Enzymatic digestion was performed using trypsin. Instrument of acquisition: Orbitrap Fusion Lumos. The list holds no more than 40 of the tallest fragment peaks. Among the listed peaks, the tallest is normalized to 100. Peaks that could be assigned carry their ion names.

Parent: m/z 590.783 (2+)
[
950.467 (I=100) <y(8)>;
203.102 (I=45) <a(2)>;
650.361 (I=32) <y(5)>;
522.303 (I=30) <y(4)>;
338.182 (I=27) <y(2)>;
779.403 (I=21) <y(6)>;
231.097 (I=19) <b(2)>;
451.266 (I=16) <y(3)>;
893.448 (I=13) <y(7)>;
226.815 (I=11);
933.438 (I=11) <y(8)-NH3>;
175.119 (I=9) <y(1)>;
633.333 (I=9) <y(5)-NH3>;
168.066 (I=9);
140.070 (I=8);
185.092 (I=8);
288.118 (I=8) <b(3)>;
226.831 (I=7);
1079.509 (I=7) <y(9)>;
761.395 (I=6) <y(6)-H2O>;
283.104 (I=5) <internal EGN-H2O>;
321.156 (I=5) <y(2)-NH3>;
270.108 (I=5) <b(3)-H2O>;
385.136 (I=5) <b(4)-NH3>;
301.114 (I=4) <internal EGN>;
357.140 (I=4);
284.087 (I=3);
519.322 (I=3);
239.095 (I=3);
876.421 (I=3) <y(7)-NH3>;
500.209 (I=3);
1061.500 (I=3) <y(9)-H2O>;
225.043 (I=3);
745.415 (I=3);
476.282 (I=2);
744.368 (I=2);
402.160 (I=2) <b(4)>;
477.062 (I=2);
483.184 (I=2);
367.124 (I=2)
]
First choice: TEGNEQAIYR
Posterior probability: 0.99
Not ruled out: none
PTMs: none | Calculated mass: 1179.5520 Da | Backbone bonds with an ion: 9 of 9 | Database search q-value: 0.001 | Protein's organism: Bdellovibrio bacteriovorus | Measured neutral mass: 1179.551 Da